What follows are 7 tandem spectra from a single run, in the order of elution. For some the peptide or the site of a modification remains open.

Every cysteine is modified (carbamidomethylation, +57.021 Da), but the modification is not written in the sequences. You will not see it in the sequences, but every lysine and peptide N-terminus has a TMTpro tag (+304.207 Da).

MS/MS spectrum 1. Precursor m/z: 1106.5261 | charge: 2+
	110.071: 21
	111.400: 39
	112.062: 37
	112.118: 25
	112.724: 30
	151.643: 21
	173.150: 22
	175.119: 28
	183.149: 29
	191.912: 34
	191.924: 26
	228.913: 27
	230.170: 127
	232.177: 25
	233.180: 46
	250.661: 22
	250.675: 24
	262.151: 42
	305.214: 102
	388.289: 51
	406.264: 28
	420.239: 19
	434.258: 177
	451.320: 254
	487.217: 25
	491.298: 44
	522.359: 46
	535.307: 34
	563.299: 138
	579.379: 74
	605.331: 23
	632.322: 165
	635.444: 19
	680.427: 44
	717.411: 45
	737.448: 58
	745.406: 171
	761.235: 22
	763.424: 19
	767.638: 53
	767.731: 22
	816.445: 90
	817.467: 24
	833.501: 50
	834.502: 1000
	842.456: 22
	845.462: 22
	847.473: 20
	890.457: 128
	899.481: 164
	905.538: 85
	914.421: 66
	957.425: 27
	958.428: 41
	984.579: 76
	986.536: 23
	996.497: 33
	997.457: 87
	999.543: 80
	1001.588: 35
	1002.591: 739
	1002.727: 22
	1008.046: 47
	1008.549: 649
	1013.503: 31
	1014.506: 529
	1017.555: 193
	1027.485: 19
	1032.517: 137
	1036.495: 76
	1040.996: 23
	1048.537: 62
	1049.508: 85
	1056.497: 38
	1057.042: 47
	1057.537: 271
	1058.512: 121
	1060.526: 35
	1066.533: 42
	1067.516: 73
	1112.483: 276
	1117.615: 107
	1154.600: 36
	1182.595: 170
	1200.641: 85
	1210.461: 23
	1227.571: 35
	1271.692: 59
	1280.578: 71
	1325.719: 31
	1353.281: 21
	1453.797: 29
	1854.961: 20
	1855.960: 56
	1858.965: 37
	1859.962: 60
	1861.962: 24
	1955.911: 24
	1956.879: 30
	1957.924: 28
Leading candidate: EES[+79.9663]LAT[+79.9663]DPAPGTQK (very strong, 99%)
Mass error: +0.8 ppm
Explained peaks: 451.320 -> y1 +K | 579.379 -> y2 +Q | 680.427 -> y3 +T | 737.448 -> y4 +G | 834.502 -> y5 +P | 905.538 -> y6 +A | 1002.591 -> y7 +P | 1117.615 -> y8 +D | 434.258 -> b1 +E | 563.299 -> b2 +E | 914.421 -> b5 +S[+79.9663]LA | 1210.461 -> b7 +T[+79.9663]D | 817.467 -> y5-NH3 | 984.579 -> y7-H2O | 1271.692 -> y10-H3PO4 | 632.322 -> b3-H3PO4 | 745.406 -> b4-H3PO4 | 816.445 -> b5-H3PO4 | 997.457 -> b6-H3PO4 | 1112.483 -> b7-H3PO4 | 1280.578 -> b9-H3PO4 | 406.264 -> a1 | 535.307 -> a2 | 1057.537 -> prec-H3PO4²⁺ | 305.214 -> tag ion

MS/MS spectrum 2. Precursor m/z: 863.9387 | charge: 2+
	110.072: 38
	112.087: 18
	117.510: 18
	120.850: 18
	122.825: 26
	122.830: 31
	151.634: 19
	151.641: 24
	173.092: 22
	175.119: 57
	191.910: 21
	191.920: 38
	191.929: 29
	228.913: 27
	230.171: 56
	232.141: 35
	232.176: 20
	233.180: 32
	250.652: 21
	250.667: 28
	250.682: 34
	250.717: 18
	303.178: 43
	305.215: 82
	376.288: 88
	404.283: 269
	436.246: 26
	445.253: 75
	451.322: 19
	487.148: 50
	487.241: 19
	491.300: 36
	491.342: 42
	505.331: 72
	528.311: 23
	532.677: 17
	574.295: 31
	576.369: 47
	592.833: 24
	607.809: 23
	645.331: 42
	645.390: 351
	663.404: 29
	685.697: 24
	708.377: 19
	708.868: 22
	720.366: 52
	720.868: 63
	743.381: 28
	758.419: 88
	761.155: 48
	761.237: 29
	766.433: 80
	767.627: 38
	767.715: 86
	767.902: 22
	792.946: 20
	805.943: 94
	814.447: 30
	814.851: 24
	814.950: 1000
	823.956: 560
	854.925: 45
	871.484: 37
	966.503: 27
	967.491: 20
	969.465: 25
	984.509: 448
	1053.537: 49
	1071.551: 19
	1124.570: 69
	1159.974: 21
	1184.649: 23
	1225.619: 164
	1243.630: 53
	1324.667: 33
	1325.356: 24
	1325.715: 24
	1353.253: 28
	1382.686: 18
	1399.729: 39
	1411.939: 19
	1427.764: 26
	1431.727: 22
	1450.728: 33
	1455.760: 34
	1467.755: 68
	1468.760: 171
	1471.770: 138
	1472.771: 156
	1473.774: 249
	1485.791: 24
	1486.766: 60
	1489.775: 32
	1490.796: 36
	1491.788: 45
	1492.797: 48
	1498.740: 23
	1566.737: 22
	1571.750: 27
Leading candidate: VTAS[+79.9663]PELAEAAAGR (very strong, 99%)
Mass error: +0.3 ppm
Explained peaks: 175.119 -> y1 +R | 232.141 -> y2 +G | 303.178 -> y3 +A | 445.253 -> y5 +AA | 574.295 -> y6 +E | 645.331 -> y7 +A | 758.419 -> y8 +L | 984.509 -> y10 +PE | 404.283 -> b1 +V | 505.331 -> b2 +T | 576.369 -> b3 +A | 969.465 -> b6 +S[+79.9663]PE | 966.503 -> y10-H2O | 967.491 -> y10-NH3 | 1053.537 -> y11-H3PO4 | 1124.570 -> y12-H3PO4 | 1225.619 -> y13-H3PO4 | 645.390 -> b4-H3PO4 | 871.484 -> b6-H3PO4 | 1184.649 -> b9-H3PO4 | 376.288 -> a1 | 814.950 -> prec-H3PO4²⁺ | 173.092 -> internal TA | 112.087 -> immonium R-NH3 | 305.215 -> tag ion

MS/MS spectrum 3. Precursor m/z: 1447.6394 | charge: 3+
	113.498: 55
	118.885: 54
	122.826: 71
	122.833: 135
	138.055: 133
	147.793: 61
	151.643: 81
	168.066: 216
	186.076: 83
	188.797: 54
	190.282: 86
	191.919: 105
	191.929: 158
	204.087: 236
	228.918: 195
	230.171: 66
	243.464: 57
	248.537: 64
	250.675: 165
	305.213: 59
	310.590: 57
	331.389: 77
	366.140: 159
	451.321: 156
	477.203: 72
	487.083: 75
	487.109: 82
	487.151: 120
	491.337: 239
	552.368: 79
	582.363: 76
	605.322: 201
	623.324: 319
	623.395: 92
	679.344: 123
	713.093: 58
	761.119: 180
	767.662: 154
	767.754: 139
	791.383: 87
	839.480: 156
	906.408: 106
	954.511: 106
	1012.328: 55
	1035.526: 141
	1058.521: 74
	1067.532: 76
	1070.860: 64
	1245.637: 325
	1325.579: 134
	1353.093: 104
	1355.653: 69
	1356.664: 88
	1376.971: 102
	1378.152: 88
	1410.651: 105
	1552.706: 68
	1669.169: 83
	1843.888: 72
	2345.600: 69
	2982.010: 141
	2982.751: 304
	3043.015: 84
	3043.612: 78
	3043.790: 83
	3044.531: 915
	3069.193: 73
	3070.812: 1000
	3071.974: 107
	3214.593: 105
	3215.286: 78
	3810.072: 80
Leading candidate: GQNGEDLS[+79.9663]TGGAS[+79.9663]PSAEGEPM[+15.9949]SESLVQPGHDSEATK (very weak, 20%); GQNGEDLS[+79.9663]T[+79.9663]GGASPSAEGEPM[+15.9949]SESLVQPGHDSEATK (very weak, 5%); GQNGEDLS[+79.9663]TGGASPS[+79.9663]AEGEPM[+15.9949]SESLVQPGHDSEATK (very weak, 5%); anything else (moderate, 70%)
Explained peaks for the leading candidate: 451.321 -> y1 +K | 552.368 -> y2 +T | 839.480 -> y5 +SEA | 954.511 -> y6 +D | 1245.637 -> y9 +PGH | 623.324 -> y9²⁺ | 1356.664 -> y10-NH3 | 1058.521 -> y17-NH3²⁺ | 1325.579 -> b10-H2O | 305.213 -> tag ion

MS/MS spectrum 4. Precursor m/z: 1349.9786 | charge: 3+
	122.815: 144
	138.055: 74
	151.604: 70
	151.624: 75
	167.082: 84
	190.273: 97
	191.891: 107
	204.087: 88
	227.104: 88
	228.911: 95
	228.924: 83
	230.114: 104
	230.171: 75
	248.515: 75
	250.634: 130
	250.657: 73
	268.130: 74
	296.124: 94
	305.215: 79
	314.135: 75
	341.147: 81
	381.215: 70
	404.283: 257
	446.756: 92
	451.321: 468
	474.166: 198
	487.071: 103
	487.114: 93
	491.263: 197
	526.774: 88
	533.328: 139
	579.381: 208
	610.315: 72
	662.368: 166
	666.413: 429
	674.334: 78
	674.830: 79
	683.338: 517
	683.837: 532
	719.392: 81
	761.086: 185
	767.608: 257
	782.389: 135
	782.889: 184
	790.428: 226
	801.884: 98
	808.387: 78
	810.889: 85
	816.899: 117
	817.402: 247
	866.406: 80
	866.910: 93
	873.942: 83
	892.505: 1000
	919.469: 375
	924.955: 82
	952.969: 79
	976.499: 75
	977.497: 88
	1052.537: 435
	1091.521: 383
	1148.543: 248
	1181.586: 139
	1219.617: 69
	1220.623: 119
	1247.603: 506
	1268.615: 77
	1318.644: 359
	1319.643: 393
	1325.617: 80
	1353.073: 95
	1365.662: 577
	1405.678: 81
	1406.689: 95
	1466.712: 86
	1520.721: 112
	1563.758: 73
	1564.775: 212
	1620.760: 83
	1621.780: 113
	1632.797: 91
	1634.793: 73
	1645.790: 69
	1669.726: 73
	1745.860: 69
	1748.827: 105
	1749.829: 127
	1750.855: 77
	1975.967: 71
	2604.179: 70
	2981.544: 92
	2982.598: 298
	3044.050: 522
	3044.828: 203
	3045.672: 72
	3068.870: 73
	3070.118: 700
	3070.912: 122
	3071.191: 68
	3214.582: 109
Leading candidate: VEEGAEGDGVASNTQVQASALS[+79.9663]PTPSECPESQK (very strong, 98%)
Mass error: +5.6 ppm
Explained peaks: 451.321 -> y1 +K | 579.381 -> y2 +Q | 666.413 -> y3 +S | 892.505 -> y5 +PE | 446.756 -> y5²⁺ | 1052.537 -> y6 +C | 526.774 -> y6²⁺ | 1181.586 -> y7 +E | 1268.615 -> y8 +S | 1365.662 -> y9 +P | 683.338 -> y9²⁺ | 1466.712 -> y10 +T | 1563.758 -> y11 +P | 782.389 -> y11²⁺ | 404.283 -> b1 +V | 533.328 -> b2 +E | 662.368 -> b3 +E | 719.392 -> b4 +G | 790.428 -> b5 +A | 919.469 -> b6 +E | 976.499 -> b7 +G | 1091.521 -> b8 +D | 1148.543 -> b9 +G | 1247.603 -> b10 +V | 1318.644 -> b11 +A | 1405.678 -> b12 +S | 1620.760 -> b14 +NT | 1748.827 -> b15 +Q | 1975.967 -> b17 +VQ | 674.334 -> y9-H2O²⁺ | 674.830 -> y9-NH3²⁺ | 1632.797 -> y12-H3PO4 | 816.899 -> y12-H3PO4²⁺ | 1745.860 -> y13-H3PO4 | 1219.617 -> a10 | 227.104 -> internal PE | 230.114 -> internal TQ | 296.124 -> internal PSE-H2O | 314.135 -> internal PSE | 474.166 -> internal PSEC | 305.215 -> tag ion | 683.837 -> y9²⁺ isotope | 782.889 -> y11²⁺ isotope | 977.497 -> b7 isotope | 1319.643 -> b11 isotope | 1406.689 -> b12 isotope | 1749.829 -> b15 isotope

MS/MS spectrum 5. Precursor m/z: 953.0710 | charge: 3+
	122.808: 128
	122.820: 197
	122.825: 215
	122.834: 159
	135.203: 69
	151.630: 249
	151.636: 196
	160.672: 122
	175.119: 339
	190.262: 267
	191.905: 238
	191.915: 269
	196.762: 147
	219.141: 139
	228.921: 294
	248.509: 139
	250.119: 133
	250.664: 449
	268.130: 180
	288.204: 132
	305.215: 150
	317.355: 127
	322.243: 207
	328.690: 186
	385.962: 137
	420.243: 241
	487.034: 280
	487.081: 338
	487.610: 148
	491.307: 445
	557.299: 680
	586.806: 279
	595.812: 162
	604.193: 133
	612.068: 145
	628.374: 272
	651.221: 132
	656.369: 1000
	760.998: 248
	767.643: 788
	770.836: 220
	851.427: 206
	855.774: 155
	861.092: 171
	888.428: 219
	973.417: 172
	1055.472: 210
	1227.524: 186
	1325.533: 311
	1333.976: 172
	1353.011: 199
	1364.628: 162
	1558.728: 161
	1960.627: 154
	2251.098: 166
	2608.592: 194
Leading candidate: DHVPST[+79.9663]PTS[+79.9663]PFGDSM[+15.9949]ESSTELR (weak, 45%); DHVPS[+79.9663]TPTS[+79.9663]PFGDSM[+15.9949]ESSTELR (very weak, 20%); DHVPSTPT[+79.9663]S[+79.9663]PFGDSM[+15.9949]ESSTELR (very weak, 10%); DHVPS[+79.9663]T[+79.9663]PTSPFGDSM[+15.9949]ESSTELR (very weak, 5%); anything else (very weak, 20%)
Explained peaks for the leading candidate: 175.119 -> y1 +R | 288.204 -> y2 +L | 1055.472 -> y9 | 1227.524 -> y11 +GD | 767.643 -> y20³⁺ | 420.243 -> b1 +D | 557.299 -> b2 +H | 656.369 -> b3 +V | 328.690 -> b3²⁺ | 770.836 -> y14-H3PO4²⁺ | 628.374 -> a3 | 305.215 -> tag ion

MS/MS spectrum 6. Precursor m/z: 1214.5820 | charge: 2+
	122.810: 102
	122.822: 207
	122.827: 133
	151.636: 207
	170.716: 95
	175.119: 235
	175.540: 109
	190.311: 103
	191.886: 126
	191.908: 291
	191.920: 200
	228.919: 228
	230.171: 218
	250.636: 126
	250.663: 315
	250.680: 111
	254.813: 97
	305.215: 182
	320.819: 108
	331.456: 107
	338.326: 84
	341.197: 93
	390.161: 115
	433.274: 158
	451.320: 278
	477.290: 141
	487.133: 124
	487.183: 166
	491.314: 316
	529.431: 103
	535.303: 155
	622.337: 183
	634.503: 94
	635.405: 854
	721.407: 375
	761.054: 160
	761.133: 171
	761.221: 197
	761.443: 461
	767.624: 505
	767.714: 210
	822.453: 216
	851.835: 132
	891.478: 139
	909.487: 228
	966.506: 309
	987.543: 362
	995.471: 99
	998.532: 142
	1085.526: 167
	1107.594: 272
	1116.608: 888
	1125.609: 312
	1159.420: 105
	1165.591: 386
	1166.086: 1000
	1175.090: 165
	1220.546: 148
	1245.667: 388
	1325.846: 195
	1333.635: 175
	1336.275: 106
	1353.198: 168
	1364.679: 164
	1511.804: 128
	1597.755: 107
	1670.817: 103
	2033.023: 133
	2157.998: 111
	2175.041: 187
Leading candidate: TESVTSGPLS[+79.9663]PEGS[+79.9663]PSK (very strong, 99%)
Mass error: +1.1 ppm
Explained peaks: 451.320 -> y1 +K | 635.405 -> y3 +PS | 1085.526 -> y7 | 535.303 -> b2 +TE | 622.337 -> b3 +S | 721.407 -> b4 +V | 822.453 -> b5 +T | 909.487 -> b6 +S | 966.506 -> b7 +G | 761.443 -> y5-H3PO4 | 987.543 -> y7-H3PO4 | 1364.679 -> y10-H3PO4 | 891.478 -> b6-H2O | 1245.667 -> b10-H3PO4 | 1165.591 -> prec-H3PO4²⁺ | 305.215 -> tag ion | 1166.086 -> prec-H3PO4²⁺ isotope

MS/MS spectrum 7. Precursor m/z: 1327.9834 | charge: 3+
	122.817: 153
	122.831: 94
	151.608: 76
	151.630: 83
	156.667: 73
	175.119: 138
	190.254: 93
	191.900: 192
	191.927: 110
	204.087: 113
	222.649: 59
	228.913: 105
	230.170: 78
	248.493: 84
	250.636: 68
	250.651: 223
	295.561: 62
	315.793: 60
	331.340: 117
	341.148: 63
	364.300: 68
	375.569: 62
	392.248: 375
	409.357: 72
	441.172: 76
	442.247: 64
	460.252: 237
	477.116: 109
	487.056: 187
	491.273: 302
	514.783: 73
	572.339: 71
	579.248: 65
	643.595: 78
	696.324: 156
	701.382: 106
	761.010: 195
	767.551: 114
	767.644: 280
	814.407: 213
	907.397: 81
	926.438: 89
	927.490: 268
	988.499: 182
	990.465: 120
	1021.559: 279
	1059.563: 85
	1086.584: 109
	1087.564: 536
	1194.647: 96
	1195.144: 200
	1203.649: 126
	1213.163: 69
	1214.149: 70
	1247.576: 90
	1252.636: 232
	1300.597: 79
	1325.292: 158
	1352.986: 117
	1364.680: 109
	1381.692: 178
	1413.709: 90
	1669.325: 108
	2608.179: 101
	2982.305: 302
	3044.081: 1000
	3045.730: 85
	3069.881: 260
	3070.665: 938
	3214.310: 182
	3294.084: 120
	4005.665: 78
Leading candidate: SPPDQSAVPNT[+79.9663]PPST[+79.9663]PVKLEEDLPQEPTSR (weak, 45%); SPPDQSAVPNT[+79.9663]PPS[+79.9663]TPVKLEEDLPQEPTSR (very weak, 25%); SPPDQS[+79.9663]AVPNTPPST[+79.9663]PVKLEEDLPQEPTSR (very weak, 15%); SPPDQS[+79.9663]AVPNTPPS[+79.9663]TPVKLEEDLPQEPTSR (very weak, 5%)
Explained peaks for the leading candidate: 175.119 -> y1 +R | 460.252 -> y4 +PTS | 814.407 -> y7 +PQE | 927.490 -> y8 +L | 1300.597 -> y11 +EED | 1021.559 -> y15²⁺ | 1252.636 -> y19²⁺ | 392.248 -> b1 +S | 701.382 -> b4 +PPD | 1086.584 -> b8 | 442.247 -> y4-H2O | 1203.649 -> y19-H3PO4²⁺ | 341.148 -> internal PDQ

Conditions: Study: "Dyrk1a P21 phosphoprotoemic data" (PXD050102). The sample is from Mus musculus. The proteins underwent trypsin digestion. Acquisition: HCD on Orbitrap Fusion.